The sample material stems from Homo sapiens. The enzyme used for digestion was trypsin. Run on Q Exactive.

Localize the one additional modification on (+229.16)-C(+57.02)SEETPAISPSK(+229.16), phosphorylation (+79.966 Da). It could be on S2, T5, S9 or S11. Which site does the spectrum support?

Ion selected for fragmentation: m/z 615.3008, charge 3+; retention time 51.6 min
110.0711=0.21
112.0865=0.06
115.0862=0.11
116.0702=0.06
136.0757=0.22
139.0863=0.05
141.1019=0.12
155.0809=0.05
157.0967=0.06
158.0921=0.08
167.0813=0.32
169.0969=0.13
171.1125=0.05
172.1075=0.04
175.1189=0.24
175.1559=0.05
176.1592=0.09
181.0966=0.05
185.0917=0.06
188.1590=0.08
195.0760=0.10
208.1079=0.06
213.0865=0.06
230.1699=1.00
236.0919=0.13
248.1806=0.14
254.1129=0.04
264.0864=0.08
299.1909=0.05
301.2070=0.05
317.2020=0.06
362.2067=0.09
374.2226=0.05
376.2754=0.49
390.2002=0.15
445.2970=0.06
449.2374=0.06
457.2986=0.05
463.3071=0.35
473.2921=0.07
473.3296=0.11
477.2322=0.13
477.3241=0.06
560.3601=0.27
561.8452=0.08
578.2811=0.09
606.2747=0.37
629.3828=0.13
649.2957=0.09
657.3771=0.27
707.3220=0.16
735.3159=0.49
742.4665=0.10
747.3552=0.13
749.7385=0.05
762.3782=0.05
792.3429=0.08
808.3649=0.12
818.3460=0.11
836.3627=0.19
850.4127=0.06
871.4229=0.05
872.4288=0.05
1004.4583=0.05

Looking at y2 at 463.3071 and y3 at 560.3601, the match is with S9, not with S11. ion(s): b5 at 836.3627 and b7 at 1004.4583 | fits: S9 | does not fit: T5. Checked against b3 at 606.2747, b4 at 735.3159 and b5 at 836.3627: S9 fits, no fit for S2. S9 is the modified position, so the peptide reads (+229.16)-C(+57.02)SEETPAIS(+79.97)PSK(+229.16).

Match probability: 99%
Peak annotations: intact tag 230.17; a1 362.21; y1 376.28; b1 390.20; y2-18 445.30; a2 449.24; y2 463.31; b2 477.23; y3 560.36; a3 578.28; b3 606.27; y4-98 629.38; a4 707.32; b4 735.32; y5-98 742.47; a5 808.36; b5-18 818.35; b5 836.36; b7 1004.46